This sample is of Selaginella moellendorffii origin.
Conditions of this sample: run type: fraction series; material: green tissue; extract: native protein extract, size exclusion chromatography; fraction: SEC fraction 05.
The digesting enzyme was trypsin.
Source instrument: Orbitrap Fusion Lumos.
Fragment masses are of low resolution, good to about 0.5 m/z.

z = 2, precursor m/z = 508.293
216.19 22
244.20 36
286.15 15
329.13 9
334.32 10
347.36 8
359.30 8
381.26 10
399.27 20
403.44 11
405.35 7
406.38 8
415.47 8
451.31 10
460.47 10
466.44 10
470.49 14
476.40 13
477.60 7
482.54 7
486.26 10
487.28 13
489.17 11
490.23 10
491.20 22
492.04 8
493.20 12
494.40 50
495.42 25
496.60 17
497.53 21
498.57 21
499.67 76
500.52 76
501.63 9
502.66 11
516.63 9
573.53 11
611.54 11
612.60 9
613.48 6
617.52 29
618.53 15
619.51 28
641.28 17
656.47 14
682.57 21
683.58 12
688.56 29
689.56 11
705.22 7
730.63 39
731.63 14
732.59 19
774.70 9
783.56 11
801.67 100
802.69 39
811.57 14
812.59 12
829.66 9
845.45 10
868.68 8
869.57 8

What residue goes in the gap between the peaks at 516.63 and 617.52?
The gap amounts to 100.89; the matching residue is threonine (T) at residue mass 101.05.

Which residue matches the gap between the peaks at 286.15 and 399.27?
Here the gap is 113.12, a match for leucine or isoleucine (L/I) with its residue mass of 113.08.

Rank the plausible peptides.
DAVITLIDR (very strong)

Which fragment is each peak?
286.15 -> b(3), 381.26 -> b(4)-H2O, 399.27 -> b(4), 403.44 -> y(3), 415.47 -> y(7)++, 482.54 -> b(5)-H2O, 499.67 -> prec-H2O++, 500.52 -> b(5), 501.63 -> b(5) M+1, 516.63 -> y(4), 617.52 -> y(5), 618.53 -> y(5) M+1, 730.63 -> y(6), 731.63 -> y(6) M+1, 829.66 -> y(7)

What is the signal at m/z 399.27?
m/z 399.27 is b(4): the first 4 residues (DAVI), charge 1+.

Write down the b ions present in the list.
b3, b4 and b5.

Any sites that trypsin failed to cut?
Count: 0.

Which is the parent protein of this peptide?
Cullin-1 (CUL1-1, D8RQG0), residues 153 to 161; the same sequence is also encoded elsewhere (other genes: 1).